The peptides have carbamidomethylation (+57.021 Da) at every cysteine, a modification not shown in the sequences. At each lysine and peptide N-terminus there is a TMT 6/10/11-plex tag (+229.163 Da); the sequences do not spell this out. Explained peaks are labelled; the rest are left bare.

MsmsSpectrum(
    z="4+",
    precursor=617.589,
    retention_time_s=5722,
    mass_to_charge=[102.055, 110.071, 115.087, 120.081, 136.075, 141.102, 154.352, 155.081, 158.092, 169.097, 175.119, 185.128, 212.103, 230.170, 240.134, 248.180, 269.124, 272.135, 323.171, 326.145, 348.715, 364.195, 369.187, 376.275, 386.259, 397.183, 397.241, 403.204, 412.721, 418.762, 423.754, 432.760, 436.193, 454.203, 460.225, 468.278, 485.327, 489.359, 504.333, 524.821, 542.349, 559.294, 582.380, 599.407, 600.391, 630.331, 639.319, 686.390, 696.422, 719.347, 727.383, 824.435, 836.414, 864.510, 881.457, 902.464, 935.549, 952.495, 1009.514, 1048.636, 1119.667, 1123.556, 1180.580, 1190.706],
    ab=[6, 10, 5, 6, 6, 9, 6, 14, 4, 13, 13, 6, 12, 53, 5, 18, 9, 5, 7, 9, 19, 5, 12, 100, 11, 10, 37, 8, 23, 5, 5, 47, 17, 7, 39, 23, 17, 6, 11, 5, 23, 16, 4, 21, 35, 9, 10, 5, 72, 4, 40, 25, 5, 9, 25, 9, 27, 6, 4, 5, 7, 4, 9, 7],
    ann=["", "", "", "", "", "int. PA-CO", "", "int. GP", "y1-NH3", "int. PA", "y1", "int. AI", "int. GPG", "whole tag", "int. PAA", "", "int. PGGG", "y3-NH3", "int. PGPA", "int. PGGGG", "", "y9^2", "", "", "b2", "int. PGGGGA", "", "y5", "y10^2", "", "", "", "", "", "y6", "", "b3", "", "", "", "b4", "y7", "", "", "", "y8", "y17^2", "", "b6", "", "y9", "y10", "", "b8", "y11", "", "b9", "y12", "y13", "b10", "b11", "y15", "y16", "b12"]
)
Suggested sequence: GVVGPGPAAIAAPGGGGAGPPAVGGGGGR
Chance of being right: 0.99
Mods: only the fixed ones; Elemental formula: C104[13C]4H176N33[15N]O32; Calculated mass: 2466.3294 Da; Protein: Oxysterol-binding protein 1 (Osbp, Q3B7Z2); Taxon: Mus musculus; Residues whose order the peaks leave open: G1-V2, P5-G6, P7-A8

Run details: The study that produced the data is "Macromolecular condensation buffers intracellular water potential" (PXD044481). The material is from Mus musculus. Experimental condition: material: primary lung fibroblasts; tmt channels: control, hypoosmotic, hyperosmotic, low temperature, high temperature (duplicates) mixed in one run. Peptides were generated by digestion with trypsin. How were the spectra acquired? On Q Exactive, using HCD.